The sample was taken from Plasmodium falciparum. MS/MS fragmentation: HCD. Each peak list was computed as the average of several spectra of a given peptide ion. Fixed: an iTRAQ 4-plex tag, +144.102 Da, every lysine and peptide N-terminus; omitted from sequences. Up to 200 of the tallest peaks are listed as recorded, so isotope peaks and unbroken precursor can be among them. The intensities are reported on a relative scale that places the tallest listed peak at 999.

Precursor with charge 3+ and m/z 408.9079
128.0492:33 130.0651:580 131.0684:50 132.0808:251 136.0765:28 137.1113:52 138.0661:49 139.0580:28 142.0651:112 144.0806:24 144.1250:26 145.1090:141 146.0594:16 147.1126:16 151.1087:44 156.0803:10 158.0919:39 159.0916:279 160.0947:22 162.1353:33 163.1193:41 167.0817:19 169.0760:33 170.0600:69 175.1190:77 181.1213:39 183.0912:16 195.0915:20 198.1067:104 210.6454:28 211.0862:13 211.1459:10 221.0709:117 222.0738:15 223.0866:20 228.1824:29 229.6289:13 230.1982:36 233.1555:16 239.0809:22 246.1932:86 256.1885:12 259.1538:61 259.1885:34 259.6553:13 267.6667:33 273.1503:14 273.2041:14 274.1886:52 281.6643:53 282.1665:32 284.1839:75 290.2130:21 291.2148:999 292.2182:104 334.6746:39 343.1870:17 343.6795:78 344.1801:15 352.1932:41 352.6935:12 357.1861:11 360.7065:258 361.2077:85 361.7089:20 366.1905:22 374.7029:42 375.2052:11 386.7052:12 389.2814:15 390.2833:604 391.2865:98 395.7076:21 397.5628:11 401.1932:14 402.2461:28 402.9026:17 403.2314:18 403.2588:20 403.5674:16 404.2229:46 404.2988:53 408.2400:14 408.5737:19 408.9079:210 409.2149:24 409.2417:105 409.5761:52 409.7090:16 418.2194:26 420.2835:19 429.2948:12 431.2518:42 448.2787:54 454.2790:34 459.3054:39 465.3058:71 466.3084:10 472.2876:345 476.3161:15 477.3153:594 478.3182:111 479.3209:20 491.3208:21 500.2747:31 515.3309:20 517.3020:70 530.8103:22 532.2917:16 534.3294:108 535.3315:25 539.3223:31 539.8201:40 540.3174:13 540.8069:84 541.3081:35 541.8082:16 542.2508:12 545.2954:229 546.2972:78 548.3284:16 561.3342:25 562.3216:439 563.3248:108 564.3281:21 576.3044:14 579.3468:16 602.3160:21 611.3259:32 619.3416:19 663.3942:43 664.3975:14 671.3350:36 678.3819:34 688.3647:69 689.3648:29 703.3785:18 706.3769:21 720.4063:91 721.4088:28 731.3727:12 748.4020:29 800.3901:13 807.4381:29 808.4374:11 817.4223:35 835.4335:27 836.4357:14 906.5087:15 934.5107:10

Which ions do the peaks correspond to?
y1+ +K	291.21
y2+ +V	390.28
y3+ +S	477.32
y4+ +W	663.39
b1++ +R	151.11
b2+ +F	448.28
b3+ +N	562.32
b3++	281.66
b4+ +W	748.40
b4++	374.70
b5+ +S	835.43
b5++	418.22
y1-H2O+	273.20
y1-NH3+	274.19
y3-H2O+	459.31
b2-NH3+	431.25
b3-NH3+	545.30
b3-NH3++	273.15
b4-NH3+	731.37
b4-NH3++	366.19
b5-H2O+	817.42
a2+	420.28
a3+	534.33
a4+	720.41
a5+	807.44
precursor-H2O+++	402.90
precursor-NH3+++	403.23
precursor+++	408.91
W immonium	159.09
whole tag	145.11
W immonium isotope	160.09
b3++ isotope	282.17
y1+ isotope	292.22
b4++ isotope	375.21
y2+ isotope	391.29
precursor-NH3+++ isotope	403.57
precursor+++ isotope	409.24
precursor+++ 2nd isotope	409.58
y3+ isotope	478.32
y3+ 2nd isotope	479.32
a3+ isotope	535.33
b3-NH3+ isotope	546.30
b3+ isotope	563.32
b3+ 2nd isotope	564.33
y4+ isotope	664.40
a4+ isotope	721.41
a5+ isotope	808.44
b5+ isotope	836.44

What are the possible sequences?
RFNWSVK
Estimated confidence: near certain
Could also be: none in contention